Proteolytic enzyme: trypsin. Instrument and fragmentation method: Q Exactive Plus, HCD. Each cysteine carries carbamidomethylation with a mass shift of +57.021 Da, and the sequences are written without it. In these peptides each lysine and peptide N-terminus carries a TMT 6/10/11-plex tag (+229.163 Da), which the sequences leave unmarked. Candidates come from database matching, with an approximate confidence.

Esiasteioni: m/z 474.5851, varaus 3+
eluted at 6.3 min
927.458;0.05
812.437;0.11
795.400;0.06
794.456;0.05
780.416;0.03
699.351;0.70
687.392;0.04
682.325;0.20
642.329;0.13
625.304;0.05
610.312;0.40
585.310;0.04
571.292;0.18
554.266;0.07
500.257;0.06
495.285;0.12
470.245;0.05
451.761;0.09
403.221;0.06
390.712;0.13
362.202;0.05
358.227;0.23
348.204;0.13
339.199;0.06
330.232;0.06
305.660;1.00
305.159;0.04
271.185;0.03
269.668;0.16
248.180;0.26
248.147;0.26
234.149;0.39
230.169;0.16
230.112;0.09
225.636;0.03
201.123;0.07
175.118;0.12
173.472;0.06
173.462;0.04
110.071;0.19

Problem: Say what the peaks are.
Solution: 110.071 is H immonium | 230.112 is y2 | 230.169 is whole tag | 248.147 is b2++ | 305.660 is b3++ | 330.232 is a1 | 358.227 is b1 | 362.202 is b4++ | 390.712 is b5++ | 495.285 is b2 | 500.257 is y4 | 554.266 is y5-NH3 | 571.292 is y5 | 610.312 is b3 | 625.304 is y6-NH3 | 642.329 is y6 | 682.325 is y7-NH3 | 699.351 is y7 | 780.416 is b5 | 795.400 is y8-NH3 | 812.437 is y8 | 927.458 is y9

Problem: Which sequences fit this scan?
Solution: {"QHDIGAANRPN": 0.99}

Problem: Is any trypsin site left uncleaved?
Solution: No site was missed.